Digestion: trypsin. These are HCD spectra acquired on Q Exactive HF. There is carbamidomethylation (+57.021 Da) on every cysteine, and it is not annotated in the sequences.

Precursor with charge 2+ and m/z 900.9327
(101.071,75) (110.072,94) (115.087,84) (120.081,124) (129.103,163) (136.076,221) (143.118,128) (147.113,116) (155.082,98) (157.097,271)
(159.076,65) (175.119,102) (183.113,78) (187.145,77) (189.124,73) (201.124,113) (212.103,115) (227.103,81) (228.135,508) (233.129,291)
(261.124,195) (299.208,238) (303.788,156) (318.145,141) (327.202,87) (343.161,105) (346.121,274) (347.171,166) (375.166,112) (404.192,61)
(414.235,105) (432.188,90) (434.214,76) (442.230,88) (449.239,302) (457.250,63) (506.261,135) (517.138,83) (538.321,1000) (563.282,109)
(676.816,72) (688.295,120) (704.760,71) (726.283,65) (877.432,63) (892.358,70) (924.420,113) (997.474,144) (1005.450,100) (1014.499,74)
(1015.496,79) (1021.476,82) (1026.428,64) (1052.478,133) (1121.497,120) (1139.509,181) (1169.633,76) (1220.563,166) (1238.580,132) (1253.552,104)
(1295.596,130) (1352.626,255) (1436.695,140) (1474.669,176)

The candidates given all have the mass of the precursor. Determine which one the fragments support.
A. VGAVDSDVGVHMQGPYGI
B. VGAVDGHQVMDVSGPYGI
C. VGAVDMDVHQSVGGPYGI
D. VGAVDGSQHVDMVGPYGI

The answer is C. Compare the matched b and y ions: 11 for A, 11 for B, 19 for C and 11 for D.

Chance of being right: 99%
Annotation: 101.071 [imm(Q)], 110.072 [imm(H)], 129.103 [a2], 136.076 [imm(Y)], 155.082 [int GP], 157.097 [b2], 189.124 [y2], 212.103 [int GGP], 228.135 [b3], 233.129 [int PY-CO], 261.124 [int PY], 299.208 [a4], 318.145 [int GPY], 327.202 [b4], 343.161 [int GAVD], 375.166 [int GGPY], 414.235 [a5], 442.230 [b5], 449.239 [y4], 506.261 [y5], 563.282 [y6], 676.816 [b14++], 688.295 [b7], 877.432 [y9], 924.420 [b9], 997.474 [y10-NH3], 1014.499 [y10], 1015.496 [y10 13C], 1052.478 [b10], 1121.497 [b11-H2O], 1139.509 [b11], 1220.563 [b12-H2O], 1238.580 [b12], 1295.596 [b13], 1352.626 [b14], 1474.669 [y14]